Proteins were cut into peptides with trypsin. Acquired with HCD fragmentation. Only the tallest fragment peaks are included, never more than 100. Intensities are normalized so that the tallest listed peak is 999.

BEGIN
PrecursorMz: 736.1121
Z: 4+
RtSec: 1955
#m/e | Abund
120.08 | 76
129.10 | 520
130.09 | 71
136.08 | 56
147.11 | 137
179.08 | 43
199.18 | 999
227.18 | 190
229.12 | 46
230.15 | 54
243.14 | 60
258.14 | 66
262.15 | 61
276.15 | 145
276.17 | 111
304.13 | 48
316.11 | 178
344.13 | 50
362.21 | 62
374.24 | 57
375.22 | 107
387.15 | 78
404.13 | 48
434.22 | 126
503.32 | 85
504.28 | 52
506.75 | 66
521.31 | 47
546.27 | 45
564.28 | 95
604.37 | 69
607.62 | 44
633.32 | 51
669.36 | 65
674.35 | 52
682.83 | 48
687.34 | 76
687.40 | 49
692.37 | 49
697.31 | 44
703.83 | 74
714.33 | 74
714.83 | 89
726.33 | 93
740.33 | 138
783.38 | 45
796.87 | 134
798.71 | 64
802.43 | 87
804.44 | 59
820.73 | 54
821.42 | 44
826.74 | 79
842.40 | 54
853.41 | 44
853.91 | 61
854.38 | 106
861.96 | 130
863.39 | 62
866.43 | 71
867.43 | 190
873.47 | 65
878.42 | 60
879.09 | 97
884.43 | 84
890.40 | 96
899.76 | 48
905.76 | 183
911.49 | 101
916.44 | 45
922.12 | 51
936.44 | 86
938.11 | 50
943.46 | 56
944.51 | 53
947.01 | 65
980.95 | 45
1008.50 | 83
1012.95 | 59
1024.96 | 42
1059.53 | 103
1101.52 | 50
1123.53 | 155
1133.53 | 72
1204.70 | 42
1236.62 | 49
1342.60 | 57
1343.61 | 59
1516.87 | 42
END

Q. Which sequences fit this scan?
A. {"IISSFKNKEDQYDHLDAADM(+15.99)TKVEK": "confident"}

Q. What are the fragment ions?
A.
- imm(F), 120.08
- y1-H2O, 129.10
- y1-NH3, 130.09
- imm(Y), 136.08
- y1, 147.11
- a2, 199.18
- b2, 227.18
- y2-H2O, 258.14
- y2, 276.15
- y3, 375.22
- y4, 503.32
- y5, 604.37
- y12^2, 687.34
- y6-CH4SO, 687.40
- y20^3, 798.71
- y7-CH4SO, 802.43
- b14^2, 853.41
- b14^2 iso1, 853.91
- y7, 866.43
- y8-CH4SO, 873.47
- y15^2, 890.40
- y23^3, 905.76
- y24^3, 943.46
- y9-CH4SO, 944.51
- y9, 1008.50
- y10-CH4SO, 1059.53
- y19-CH4SO^2, 1101.52
- y10, 1123.53
- y19^2, 1133.53
- y11, 1236.62

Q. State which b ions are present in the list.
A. b2 and b14.